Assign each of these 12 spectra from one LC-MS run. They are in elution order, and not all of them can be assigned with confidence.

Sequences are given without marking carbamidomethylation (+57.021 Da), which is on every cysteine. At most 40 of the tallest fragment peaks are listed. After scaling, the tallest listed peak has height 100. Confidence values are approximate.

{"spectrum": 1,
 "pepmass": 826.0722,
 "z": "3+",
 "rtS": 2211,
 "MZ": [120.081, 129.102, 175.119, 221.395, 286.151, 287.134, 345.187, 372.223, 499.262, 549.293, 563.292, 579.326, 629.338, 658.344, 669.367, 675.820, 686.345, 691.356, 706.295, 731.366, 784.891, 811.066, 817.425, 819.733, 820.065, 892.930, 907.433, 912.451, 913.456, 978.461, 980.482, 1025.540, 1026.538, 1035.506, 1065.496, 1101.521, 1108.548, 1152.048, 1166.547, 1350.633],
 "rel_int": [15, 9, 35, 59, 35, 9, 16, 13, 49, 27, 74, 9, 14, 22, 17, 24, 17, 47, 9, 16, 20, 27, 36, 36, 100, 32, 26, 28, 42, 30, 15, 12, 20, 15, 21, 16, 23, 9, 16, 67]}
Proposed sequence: RREEGQLQQPSTSASEGGGLMTR as its M+1 isotope, 90%
Monoisotopic mass: 2474.1932 Da
Bond coverage: 9 of 22
Neutral mass: 2475.195 Da (M+1 peak)
What each peak is: 175.119 = y1; 691.356 = y7; 907.433 = y9; 978.461 = y10; 1065.496 = y11; 1166.547 = y12; 1350.633 = y14; 675.820 = y14++; 286.151 = b4++; 499.262 = b8++; 563.292 = b9++; 784.891 = b14++; 892.930 = b16++; 980.482 = b8-NH3; 1108.548 = b9-NH3; 819.733 = precursor-H2O+++; 820.065 = precursor-NH3+++

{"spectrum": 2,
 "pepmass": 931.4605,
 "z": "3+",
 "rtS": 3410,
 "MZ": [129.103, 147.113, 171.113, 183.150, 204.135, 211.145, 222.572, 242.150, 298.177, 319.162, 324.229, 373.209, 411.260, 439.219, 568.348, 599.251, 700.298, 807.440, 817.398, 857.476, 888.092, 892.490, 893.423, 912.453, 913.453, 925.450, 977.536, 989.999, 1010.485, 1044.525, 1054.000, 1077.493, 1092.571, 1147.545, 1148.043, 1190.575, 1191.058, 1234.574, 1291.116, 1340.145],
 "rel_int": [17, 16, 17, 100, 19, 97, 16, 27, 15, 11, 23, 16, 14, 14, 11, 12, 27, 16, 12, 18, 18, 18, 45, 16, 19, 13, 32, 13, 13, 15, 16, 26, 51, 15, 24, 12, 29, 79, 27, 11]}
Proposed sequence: LPISSSTSNLHVDREQDVITCYEK as its M+1 isotope, 90%
Monoisotopic mass: 2790.3494 Da
Bond coverage: 10 of 23
Neutral mass: 2791.360 Da (M+1 peak)
What each peak is: 147.113 = y1; 439.219 = y3; 599.251 = y4; 700.298 = y5; 912.453 = y7; 1147.545 = y19++; 1191.058 = y20++; 1234.574 = y21++; 1291.116 = y22++; 211.145 = b2; 324.229 = b3; 411.260 = b4; 989.999 = b18++; 129.103 = y1-H2O; 183.150 = a2; 925.450 = precursor-NH3+++; 298.177 = internal PIS; 913.453 = y7 iso1; 1148.043 = y19++ iso1

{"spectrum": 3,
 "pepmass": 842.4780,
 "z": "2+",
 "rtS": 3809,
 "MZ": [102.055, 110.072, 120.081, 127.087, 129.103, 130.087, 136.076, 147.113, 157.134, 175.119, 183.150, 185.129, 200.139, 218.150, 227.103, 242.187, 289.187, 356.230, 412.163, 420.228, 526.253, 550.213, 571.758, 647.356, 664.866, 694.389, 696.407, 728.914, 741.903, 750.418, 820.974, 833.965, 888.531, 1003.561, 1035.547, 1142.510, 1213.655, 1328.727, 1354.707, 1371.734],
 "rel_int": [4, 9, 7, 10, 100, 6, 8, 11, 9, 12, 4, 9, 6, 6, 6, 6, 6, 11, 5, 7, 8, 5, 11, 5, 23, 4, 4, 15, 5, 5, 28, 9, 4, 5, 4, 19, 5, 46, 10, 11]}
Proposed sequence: (+43.01)-ALKPEVDKLNIMAAK, 99%
Monoisotopic mass: 1682.9389 Da
Bond coverage: 9 of 14
Neutral mass: 1682.941 Da
What each peak is: 147.113 = y1; 218.150 = y2; 289.187 = y3; 420.228 = y4; 647.356 = y6; 888.531 = y8; 1003.561 = y9; 1328.727 = y12; 664.866 = y12++; 728.914 = y13++; 356.230 = b3; 129.103 = y1-H2O; 130.087 = y1-NH3; 1213.655 = y11-H2O; 200.139 = a2; 833.965 = precursor-NH3++; 102.055 = imm(E)

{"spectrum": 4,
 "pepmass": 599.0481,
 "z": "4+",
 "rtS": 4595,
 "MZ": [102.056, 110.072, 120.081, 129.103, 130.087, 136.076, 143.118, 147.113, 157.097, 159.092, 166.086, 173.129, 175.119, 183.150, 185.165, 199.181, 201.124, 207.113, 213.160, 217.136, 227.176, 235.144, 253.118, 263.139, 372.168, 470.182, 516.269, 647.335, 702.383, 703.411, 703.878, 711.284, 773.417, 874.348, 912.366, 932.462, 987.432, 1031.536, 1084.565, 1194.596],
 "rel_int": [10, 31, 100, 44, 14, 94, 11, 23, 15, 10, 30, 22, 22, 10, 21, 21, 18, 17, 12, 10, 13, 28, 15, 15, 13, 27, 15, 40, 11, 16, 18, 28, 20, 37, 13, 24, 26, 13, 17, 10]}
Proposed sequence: HWQDSGYLIVYVTGRPDMQK, 90%
Monoisotopic mass: 2392.1634 Da
Bond coverage: 8 of 19
Neutral mass: 2392.163 Da
What each peak is: 147.113 = y1; 932.462 = y8; 1031.536 = y9; 516.269 = y9++; 1194.596 = y10; 647.335 = y11++; 703.878 = y12++; 711.284 = b6; 874.348 = b7; 987.432 = b8; 129.103 = y1-H2O; 130.087 = y1-NH3; 173.129 = internal VT-CO; 185.165 = internal IV-CO; 199.181 = internal LI-CO; 201.124 = internal VT; 213.160 = internal IV; 227.176 = internal LI; 235.144 = internal VY-CO; 263.139 = internal VY; 110.072 = imm(H); 136.076 = imm(Y); 159.092 = imm(W)

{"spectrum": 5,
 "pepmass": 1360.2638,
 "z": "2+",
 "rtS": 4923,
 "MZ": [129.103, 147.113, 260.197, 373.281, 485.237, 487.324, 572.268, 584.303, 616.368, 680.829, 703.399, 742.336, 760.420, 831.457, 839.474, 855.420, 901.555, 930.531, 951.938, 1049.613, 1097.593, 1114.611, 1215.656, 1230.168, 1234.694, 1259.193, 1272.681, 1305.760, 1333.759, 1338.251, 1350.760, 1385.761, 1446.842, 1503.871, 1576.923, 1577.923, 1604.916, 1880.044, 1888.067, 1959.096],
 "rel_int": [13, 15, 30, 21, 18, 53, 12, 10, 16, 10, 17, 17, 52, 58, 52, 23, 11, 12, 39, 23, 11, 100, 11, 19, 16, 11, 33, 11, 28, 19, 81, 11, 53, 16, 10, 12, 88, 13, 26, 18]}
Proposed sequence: EVANAVVRPLGQVLGTPSVAGSENLLK as its M+1 isotope, 90%
Monoisotopic mass: 2717.5076 Da
Bond coverage: 18 of 26
Neutral mass: 2718.513 Da (M+1 peak)
What each peak is: 147.113 = y1; 260.197 = y2; 373.281 = y3; 487.324 = y4; 616.368 = y5; 703.399 = y6; 760.420 = y7; 831.457 = y8; 930.531 = y9; 1114.611 = y11; 1215.656 = y12; 1272.681 = y13; 1385.761 = y14; 1880.044 = y19; 485.237 = b5; 584.303 = b6; 839.474 = b8; 1049.613 = b10; 1234.694 = b12; 1333.759 = b13; 1446.842 = b14; 1503.871 = b15; 1604.916 = b16; 1888.067 = b19; 1959.096 = b20; 1230.168 = b25++; 129.103 = y1-H2O; 1097.593 = y11-NH3; 1305.760 = a13; 1576.923 = a16; 1350.760 = precursor-H2O++; 1577.923 = a16 iso1

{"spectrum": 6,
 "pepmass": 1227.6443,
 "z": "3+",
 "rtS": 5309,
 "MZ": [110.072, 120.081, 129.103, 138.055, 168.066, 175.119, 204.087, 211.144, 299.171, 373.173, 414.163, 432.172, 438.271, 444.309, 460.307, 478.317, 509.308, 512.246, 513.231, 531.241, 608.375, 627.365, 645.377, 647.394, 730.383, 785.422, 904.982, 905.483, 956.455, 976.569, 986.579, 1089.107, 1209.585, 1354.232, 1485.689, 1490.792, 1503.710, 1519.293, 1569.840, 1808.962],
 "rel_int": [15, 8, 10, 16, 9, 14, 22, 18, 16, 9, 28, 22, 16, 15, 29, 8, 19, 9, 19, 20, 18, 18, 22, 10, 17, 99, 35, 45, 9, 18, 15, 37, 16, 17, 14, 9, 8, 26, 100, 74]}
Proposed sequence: SASGEVLGSWGGSGGTIPIVQAVPQGAETPRPLFQTK as its M+1 isotope, 60%
Neutral mass: 3679.911 Da (M+1 peak)
What each peak is: 986.579 = y8; 1569.840 = y14; 785.422 = y14++; 1089.107 = y20++; 432.172 = b5; 531.241 = b6; 1503.710 = b17; 129.103 = y1-H2O; 414.163 = b5-H2O; 513.231 = b6-H2O; 956.455 = b10-H2O; 1485.689 = b17-H2O; 211.144 = internal IP; 299.171 = internal VQA; 373.173 = internal SGEV; 438.271 = internal PIVQ; 509.308 = internal PIVQA; 608.375 = internal PIVQAV; 120.081 = imm(F)

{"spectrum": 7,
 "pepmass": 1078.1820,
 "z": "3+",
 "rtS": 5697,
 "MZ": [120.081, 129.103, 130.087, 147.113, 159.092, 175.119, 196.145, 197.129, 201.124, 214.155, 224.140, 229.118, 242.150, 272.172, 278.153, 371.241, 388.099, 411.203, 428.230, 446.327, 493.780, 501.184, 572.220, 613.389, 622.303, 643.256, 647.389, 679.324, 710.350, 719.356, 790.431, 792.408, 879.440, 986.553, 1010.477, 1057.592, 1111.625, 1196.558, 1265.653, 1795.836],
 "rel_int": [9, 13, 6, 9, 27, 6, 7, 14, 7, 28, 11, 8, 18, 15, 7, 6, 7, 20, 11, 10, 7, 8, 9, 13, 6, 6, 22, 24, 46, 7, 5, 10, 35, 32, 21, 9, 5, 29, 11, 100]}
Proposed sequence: (+42.01)-DTIDFLNYTVNGDERQLWMSLGGTWMK, 90%
Monoisotopic mass: 3231.5005 Da
Bond coverage: 9 of 26
Neutral mass: 3231.524 Da
What each peak is: 147.113 = y1; 278.153 = y2; 622.303 = y5; 679.324 = y6; 792.408 = y7; 879.440 = y8; 1010.477 = y9; 1196.558 = y10; 719.356 = y12++; 129.103 = y1-H2O; 130.087 = y1-NH3; 710.350 = y12-H2O++; 201.124 = internal TV; 214.155 = internal QL-CO; 229.118 = internal ID; 242.150 = internal QL; 428.230 = internal QLW; 120.081 = imm(F); 159.092 = imm(W)

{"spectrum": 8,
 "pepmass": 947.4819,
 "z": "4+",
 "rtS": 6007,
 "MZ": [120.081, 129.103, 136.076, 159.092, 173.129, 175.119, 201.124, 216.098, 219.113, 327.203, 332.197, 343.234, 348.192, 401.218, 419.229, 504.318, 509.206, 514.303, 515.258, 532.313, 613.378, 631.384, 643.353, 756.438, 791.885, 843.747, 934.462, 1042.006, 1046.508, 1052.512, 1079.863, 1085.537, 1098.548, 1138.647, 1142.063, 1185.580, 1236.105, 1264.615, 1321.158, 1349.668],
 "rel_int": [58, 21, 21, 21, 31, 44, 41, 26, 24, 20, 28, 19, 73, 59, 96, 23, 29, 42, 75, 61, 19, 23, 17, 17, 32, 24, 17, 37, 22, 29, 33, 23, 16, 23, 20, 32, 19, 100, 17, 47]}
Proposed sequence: SLFALVGTNGQGIGTSSLSQWVHACDTLELKPQDR as its M+1 isotope, 90%
Monoisotopic mass: 3784.8843 Da
Bond coverage: 19 of 34
Neutral mass: 3785.898 Da (M+1 peak)
What each peak is: 175.119 = y1; 515.258 = y4; 643.353 = y5; 756.438 = y6; 791.885 = y13++; 934.462 = y15++; 1042.006 = y17++; 1098.548 = y18++; 1142.063 = y19++; 1185.580 = y20++; 1236.105 = y21++; 1264.615 = y22++; 1321.158 = y23++; 1349.668 = y24++; 1052.512 = y29+++; 1085.537 = y30+++; 201.124 = b2; 348.192 = b3; 419.229 = b4; 532.313 = b5; 631.384 = b6; 401.218 = b4-H2O; 514.303 = b5-H2O; 173.129 = a2; 504.318 = a5; 216.098 = internal TN; 219.113 = internal FA; 332.197 = internal LFA; 120.081 = imm(F); 159.092 = imm(W)

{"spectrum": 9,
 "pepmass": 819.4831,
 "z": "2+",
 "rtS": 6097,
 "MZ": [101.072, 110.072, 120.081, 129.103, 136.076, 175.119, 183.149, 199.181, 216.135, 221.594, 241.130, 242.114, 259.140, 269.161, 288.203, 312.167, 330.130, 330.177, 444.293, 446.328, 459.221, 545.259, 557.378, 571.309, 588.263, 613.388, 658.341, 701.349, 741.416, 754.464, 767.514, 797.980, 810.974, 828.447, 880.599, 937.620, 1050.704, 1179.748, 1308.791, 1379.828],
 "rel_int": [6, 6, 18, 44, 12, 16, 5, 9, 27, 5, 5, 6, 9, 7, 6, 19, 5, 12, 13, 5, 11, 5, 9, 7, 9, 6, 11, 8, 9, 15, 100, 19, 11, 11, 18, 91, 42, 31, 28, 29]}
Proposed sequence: (+43.01)-SKAEELGLPILGVLR, 99%
Monoisotopic mass: 1636.9512 Da
Bond coverage: 12 of 14
Neutral mass: 1636.952 Da
What each peak is: 175.119 = y1; 288.203 = y2; 444.293 = y4; 557.378 = y5; 767.514 = y7; 880.599 = y8; 937.620 = y9; 1050.704 = y10; 1179.748 = y11; 1308.791 = y12; 1379.828 = y13; 754.464 = y14++; 259.140 = b2; 330.177 = b3; 459.221 = b4; 588.263 = b5; 701.349 = b6; 241.130 = b2-H2O; 242.114 = b2-NH3; 312.167 = b3-H2O; 810.974 = precursor-NH3++; 330.130 = internal AEE

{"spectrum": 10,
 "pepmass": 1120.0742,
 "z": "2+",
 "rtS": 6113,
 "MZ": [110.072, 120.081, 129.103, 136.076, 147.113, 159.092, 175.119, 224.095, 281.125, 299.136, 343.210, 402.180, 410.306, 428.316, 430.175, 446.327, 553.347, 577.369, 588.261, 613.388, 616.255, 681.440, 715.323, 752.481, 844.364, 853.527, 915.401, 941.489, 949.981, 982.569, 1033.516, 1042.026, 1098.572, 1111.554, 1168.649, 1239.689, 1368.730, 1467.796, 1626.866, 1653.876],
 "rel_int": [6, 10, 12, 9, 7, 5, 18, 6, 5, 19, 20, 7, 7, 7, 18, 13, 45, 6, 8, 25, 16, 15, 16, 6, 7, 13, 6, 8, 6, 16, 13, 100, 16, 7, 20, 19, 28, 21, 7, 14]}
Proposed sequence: (+43.01)-IPSNMWVEAWETAKPIPAR, 99%
Monoisotopic mass: 2238.1256 Da
Bond coverage: 14 of 18
Neutral mass: 2238.134 Da
What each peak is: 175.119 = y1; 343.210 = y3; 553.347 = y5; 681.440 = y6; 752.481 = y7; 853.527 = y8; 982.569 = y9; 1168.649 = y10; 1239.689 = y11; 1368.730 = y12; 1467.796 = y13; 1653.876 = y14; 949.981 = y16++; 1042.026 = y18++; 1033.516 = y18-NH3++; 129.103 = a1; 1111.554 = precursor-NH3++; 281.125 = internal PSN-H2O; 299.136 = internal PSN; 430.175 = internal PSNM; 616.255 = internal PSNMW; 715.323 = internal PSNMWV; 159.092 = imm(W)

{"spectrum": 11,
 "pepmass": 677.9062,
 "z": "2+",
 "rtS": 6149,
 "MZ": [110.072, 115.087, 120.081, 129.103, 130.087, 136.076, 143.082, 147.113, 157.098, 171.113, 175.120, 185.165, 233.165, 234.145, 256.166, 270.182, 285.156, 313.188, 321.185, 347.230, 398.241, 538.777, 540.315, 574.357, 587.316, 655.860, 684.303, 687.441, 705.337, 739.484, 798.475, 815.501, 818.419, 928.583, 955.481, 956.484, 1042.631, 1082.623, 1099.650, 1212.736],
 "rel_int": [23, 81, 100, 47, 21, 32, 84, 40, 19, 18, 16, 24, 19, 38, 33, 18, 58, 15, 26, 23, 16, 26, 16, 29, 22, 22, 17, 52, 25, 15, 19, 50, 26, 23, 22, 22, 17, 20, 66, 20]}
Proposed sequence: (+43.01)-VLGNLQLNLLSK, 99%
Monoisotopic mass: 1353.7980 Da
Bond coverage: 10 of 11
Neutral mass: 1353.798 Da
What each peak is: 147.113 = y1; 234.145 = y2; 347.230 = y3; 574.357 = y5; 687.441 = y6; 815.501 = y7; 928.583 = y8; 1042.631 = y9; 1099.650 = y10; 1212.736 = y11; 143.082 = b1; 256.166 = b2; 313.188 = b3; 540.315 = b5; 129.103 = y1-H2O; 130.087 = y1-NH3; 798.475 = y7-NH3; 1082.623 = y10-NH3; 115.087 = a1; 171.113 = internal LG; 285.156 = internal LGN; 398.241 = internal LGNL

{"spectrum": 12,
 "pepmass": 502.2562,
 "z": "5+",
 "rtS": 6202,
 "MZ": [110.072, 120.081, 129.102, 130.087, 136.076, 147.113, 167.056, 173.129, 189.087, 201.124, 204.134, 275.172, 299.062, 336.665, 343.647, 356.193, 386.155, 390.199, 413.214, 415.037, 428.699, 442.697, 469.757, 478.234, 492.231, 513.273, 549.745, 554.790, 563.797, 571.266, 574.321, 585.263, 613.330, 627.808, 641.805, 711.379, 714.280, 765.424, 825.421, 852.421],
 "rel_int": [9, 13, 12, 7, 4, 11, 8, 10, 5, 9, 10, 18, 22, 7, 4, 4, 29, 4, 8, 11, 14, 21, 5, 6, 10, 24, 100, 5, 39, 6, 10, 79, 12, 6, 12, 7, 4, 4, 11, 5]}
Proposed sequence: MRECHGLVDALVTSINHALDAGK, 99%
Monoisotopic mass: 2506.2421 Da
Bond coverage: 17 of 22
Neutral mass: 2506.245 Da
What each peak is: 147.113 = y1; 204.134 = y2; 275.172 = y3; 390.199 = y4; 574.321 = y6; 711.379 = y7; 356.193 = y7++; 825.421 = y8; 413.214 = y8++; 469.757 = y9++; 513.273 = y10++; 563.797 = y11++; 613.330 = y12++; 714.280 = b5; 386.155 = b6++; 442.697 = b7++; 492.231 = b8++; 549.745 = b9++; 585.263 = b10++; 641.805 = b11++; 129.102 = y1-H2O; 130.087 = y1-NH3; 554.790 = y11-H2O++; 173.129 = internal VT-CO; 189.087 = internal TS; 201.124 = internal VT; 110.072 = imm(H)

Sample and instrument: Sample source (organism): Homo sapiens. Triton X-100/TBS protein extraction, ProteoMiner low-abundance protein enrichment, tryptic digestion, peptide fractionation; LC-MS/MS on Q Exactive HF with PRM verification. The proteins had been digested by trypsin. Frag. method: HCD.